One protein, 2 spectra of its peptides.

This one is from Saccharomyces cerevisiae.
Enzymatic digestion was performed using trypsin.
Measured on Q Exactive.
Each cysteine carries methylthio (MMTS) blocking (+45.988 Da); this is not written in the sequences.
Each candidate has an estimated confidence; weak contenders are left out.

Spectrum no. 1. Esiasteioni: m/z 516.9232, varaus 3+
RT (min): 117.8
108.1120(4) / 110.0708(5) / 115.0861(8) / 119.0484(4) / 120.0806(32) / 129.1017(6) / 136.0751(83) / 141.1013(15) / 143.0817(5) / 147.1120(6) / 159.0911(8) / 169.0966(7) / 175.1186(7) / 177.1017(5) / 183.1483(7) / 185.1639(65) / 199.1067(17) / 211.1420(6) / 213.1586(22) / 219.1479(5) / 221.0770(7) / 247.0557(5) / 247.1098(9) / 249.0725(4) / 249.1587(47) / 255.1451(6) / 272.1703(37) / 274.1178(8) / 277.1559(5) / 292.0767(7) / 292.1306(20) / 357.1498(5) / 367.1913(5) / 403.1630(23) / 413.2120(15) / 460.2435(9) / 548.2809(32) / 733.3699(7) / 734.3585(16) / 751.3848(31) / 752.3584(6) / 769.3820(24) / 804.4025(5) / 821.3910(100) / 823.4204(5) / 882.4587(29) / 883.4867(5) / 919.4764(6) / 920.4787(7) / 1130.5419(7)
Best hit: YIAACVINEIHEK (confident, 99%)
Fragment annotation:
ion	m/z
H immonium	110.0708
y1-18	129.1017
Y immonium	136.0751
y1	147.1120
a2	249.1587
b2	277.1559
internal AAC	292.0767
y3	413.2120
y6-18	751.3848
y6-17	752.3584
y6	769.3820
y7	882.4587
y9	1130.5419

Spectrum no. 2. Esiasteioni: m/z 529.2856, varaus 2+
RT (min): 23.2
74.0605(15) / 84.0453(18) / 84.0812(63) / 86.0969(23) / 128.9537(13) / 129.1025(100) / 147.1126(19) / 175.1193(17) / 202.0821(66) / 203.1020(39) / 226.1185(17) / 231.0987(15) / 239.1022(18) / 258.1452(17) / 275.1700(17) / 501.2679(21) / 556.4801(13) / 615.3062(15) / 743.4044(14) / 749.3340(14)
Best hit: SNIKNPEQK (confident, 99%)
Fragment annotation:
ion	m/z
E-18 immonium	84.0453
K-17 immonium	84.0812
L/I immonium	86.0969
y1-18	129.1025
y1	147.1126
b2	202.0821
y2-17	258.1452
y2	275.1700
y4	501.2679
y5	615.3062
y6	743.4044

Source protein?
Intermembrane lipid transfer protein VPS13 (VPS13, Q07878).